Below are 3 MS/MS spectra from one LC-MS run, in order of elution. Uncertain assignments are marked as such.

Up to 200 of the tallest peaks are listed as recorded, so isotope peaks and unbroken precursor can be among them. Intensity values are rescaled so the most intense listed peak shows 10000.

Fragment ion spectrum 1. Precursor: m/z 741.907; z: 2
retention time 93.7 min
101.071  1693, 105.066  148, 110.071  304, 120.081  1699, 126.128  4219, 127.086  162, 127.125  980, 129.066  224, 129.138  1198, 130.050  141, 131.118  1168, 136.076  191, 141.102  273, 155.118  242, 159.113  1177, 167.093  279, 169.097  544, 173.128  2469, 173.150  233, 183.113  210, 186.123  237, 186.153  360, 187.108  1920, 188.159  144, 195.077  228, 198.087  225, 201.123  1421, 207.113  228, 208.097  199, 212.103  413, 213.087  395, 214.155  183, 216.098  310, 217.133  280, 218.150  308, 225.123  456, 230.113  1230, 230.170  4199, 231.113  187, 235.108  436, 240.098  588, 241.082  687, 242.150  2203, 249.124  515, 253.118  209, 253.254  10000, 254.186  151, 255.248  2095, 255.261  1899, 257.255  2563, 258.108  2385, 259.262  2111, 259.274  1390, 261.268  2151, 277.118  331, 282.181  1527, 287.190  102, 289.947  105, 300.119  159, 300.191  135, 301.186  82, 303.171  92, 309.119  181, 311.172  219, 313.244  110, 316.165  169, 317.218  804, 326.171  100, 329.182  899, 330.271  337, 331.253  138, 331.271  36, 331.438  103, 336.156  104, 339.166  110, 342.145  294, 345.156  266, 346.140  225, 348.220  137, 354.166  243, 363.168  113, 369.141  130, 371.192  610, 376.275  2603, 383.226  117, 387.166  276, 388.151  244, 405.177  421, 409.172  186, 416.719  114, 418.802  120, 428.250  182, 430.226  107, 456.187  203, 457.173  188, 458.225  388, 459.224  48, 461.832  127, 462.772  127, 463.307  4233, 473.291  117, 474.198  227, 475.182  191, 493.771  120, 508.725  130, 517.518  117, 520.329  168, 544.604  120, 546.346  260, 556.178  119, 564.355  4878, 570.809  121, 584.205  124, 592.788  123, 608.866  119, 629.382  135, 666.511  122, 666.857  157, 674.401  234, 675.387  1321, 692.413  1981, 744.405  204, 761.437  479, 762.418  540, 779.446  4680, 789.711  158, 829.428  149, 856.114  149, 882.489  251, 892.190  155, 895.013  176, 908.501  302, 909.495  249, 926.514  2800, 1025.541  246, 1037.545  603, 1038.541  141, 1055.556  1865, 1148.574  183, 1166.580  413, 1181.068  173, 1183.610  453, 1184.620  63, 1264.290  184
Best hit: VSLQEFSQTSK[+229.1629]
Match confidence: 99%
PTMs: a TMT 6/10/11-plex tag on K11 | Calculated mass: 1481.7929 Da | Backbone bonds with an ion: 9 of 10
Marked peaks:
376.28,y1
463.31,y2
564.36,y3
692.41,y4
779.45,y5
926.51,y6
1055.56,y7
1183.61,y8
187.11,b2
300.19,b3
428.25,b4
546.35,y3-18
674.40,y4-18
675.39,y4-17
761.44,y5-18
762.42,y5-17
908.50,y6-18
1037.55,y7-18
1166.58,y8-17
169.10,b2-18
282.18,b3-18
159.11,a2
311.17,int SLQ-18
329.18,int SLQ
345.16,int FSQ-18
363.17,int FSQ
371.19,int LQE
387.17,int QEF-18
405.18,int QEF
458.23,int SLQE
101.07,imm Q
120.08,imm F
230.17,intact tag
126.13,reporter ion
127.13,reporter ion
129.14,reporter ion
459.22,int SLQE isotope
1038.54,y7-18 isotope
1184.62,y8 isotope

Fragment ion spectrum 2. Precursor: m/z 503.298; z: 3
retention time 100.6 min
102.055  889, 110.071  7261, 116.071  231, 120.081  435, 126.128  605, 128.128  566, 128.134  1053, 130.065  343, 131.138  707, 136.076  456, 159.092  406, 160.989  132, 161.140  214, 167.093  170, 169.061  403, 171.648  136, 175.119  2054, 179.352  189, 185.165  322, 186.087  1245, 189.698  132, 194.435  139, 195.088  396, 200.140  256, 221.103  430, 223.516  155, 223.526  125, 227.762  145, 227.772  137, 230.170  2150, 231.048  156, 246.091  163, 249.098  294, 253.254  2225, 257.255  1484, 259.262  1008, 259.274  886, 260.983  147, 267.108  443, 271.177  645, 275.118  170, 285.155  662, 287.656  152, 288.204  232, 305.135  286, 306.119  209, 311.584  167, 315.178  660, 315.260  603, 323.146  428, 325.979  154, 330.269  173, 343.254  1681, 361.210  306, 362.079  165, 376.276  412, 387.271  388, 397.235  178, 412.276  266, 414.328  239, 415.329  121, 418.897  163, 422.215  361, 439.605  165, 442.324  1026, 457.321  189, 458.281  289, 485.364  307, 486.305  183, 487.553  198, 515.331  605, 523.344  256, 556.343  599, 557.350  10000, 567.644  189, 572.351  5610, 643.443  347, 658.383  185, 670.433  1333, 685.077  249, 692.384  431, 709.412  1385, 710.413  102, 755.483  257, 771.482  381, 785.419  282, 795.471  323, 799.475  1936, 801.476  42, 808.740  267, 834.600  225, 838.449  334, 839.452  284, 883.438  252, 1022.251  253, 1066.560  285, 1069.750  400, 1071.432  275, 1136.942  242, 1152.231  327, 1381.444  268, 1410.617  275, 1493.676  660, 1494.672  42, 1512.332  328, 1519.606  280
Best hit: [+229.1629]-LVDIEHGQVLR
Match confidence: 75%
Marked peaks:
175.12,y1
288.20,y2
387.27,y3
515.33,y4
572.35,y5
709.41,y6
838.45,y7
1066.56,y9
343.25,b1
442.32,b2
557.35,b3
670.43,b4
799.48,b5
271.18,y2-17
692.38,y6-17
658.38,b10-18^2+
315.26,a1
414.33,a2
771.48,a5
167.09,int HG-28
186.09,int GQ
195.09,int HG
249.10,int EH-18
267.11,int EH
285.16,int GQV
323.15,int HGQ
422.22,int HGQV
102.06,imm E
110.07,imm H
230.17,intact tag
126.13,reporter ion
128.13,reporter ion
128.13,reporter ion
131.14,reporter ion
415.33,a2 isotope
710.41,y6 isotope
839.45,y7 isotope

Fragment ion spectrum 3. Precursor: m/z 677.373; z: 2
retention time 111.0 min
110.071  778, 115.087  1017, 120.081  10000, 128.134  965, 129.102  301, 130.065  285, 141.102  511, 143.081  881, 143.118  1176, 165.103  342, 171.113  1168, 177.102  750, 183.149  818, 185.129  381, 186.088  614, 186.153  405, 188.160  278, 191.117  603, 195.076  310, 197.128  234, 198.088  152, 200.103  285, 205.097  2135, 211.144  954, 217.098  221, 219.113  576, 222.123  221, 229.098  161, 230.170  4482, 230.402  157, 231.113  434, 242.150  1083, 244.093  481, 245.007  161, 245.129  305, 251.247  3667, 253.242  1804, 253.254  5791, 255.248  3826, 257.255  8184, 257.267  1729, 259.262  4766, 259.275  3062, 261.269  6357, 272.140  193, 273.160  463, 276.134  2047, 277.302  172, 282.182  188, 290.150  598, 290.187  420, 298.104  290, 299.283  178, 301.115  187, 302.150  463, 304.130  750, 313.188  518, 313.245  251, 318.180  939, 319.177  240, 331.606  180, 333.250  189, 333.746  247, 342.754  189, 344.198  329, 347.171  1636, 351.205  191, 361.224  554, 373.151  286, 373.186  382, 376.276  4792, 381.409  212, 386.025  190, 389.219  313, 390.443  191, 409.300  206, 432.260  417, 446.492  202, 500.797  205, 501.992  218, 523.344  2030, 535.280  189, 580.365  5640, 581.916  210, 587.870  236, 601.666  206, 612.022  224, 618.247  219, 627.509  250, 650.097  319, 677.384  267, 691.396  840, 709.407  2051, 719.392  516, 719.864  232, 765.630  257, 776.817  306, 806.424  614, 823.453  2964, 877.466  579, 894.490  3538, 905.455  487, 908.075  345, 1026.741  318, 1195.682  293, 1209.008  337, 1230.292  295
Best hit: AAFGLANEGFK[+229.1629]
Match confidence: 99%
PTMs: a TMT 6/10/11-plex tag on K11 | Calculated mass: 1352.7291 Da | Backbone bonds with an ion: 9 of 10
Marked peaks:
376.28,y1
523.34,y2
580.37,y3
709.41,y4
823.45,y5
894.49,y6
143.08,b2
290.15,b3
347.17,b4
691.40,y4-18
806.42,y5-17
877.47,y6-17
272.14,b3-18
115.09,a2
319.18,a4
242.15,int GLA
276.13,int AFG
301.12,int NEG
318.18,int FGL
389.22,int AFGL
120.08,imm F
230.17,intact tag
128.13,reporter ion

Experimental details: The sample originates from Mytilus galloprovincialis. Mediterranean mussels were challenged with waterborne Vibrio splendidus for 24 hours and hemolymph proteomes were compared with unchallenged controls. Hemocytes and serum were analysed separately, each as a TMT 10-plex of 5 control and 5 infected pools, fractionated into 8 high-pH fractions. Hemolymph pools centrifuged into hemocytes and serum; urea/thiourea/CHAPS lysis, acetone precipitation, TCEP/IAA, trypsin digestion; TMT-10plex labelling (5 control, 5 infected), high-pH reversed-phase fractionation into 8 fractions; nanoLC-MS/MS on LTQ-Orbitrap Elite. Conditions of this sample: run type: fraction series; material: hemocytes; tmt mix: 5 control and 5 Vibrio splendidus infected pools; fraction: high pH fraction 4. For digestion, trypsin was used. These spectra were measured on LTQ Orbitrap Elite.